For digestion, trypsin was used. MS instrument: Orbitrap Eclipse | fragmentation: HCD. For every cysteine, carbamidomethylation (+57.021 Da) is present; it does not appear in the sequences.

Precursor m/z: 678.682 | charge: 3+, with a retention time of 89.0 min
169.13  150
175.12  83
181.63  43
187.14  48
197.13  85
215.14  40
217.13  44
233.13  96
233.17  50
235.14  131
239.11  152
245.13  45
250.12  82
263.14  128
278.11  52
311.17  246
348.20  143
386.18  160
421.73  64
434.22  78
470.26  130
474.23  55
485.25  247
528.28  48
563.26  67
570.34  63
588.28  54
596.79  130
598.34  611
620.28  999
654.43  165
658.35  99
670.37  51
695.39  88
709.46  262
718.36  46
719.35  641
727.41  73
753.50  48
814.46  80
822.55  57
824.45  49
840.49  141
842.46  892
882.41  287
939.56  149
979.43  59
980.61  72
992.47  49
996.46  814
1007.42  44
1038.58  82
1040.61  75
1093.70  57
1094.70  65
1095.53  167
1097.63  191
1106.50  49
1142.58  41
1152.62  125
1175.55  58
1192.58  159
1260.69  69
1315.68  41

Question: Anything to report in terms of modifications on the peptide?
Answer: Modifications to report: none.

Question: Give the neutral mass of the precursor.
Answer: Evaluating 3 × (m/z − 1.00728) gives 2033.024 Da.

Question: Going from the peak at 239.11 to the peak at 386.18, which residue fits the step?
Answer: The peaks are 147.07 apart, matching phenylalanine (F) with residue mass 147.07.

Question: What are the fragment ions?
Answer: 620.28 = y5 | 842.46 = b7 | 996.46 = y8 | 719.35 = y6 | 598.34 = b5 | 882.41 = y7 | 485.25 = b4 | 311.17 = int(PVN) | 1095.53 = y9 | 386.18 = b3 | 1192.58 = y10 | 239.11 = b2 | 169.13 = int(PV-28) | 348.20 = b6^2 | 470.26 = b8^2 | 596.79 = y10^2 | 1152.62 = b10 | 658.35 = b11^2 | 695.39 = b6 | 197.13 = int(PV) | 175.12 = y1 | 250.12 = int(NY-28) | 1038.58 = b9 | 814.46 = a7 | 434.22 = y3 | 563.26 = y4 | 421.73 = b7^2 | 570.34 = a5 | 979.43 = y8-17 | 1175.55 = y10-17 | 474.23 = int(PVNY) | 588.28 = y10-17^2 | 278.11 = int(NY) | 824.45 = b7-18 | 718.36 = int(PFPVNY) | 245.13 = int(PF) | 217.13 = int(PF-28) | 1315.68 = b11

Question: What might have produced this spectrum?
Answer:
1) THFVLPFPVNYVGECVR: firm, 99%
Another precursor seems to contribute: YVISAIPPILAAK (2+, m/z 678.42): 263.14 = b2 | 709.46 = y7 | 822.55 = y8 | 980.61 = y10 | 1093.70 = y11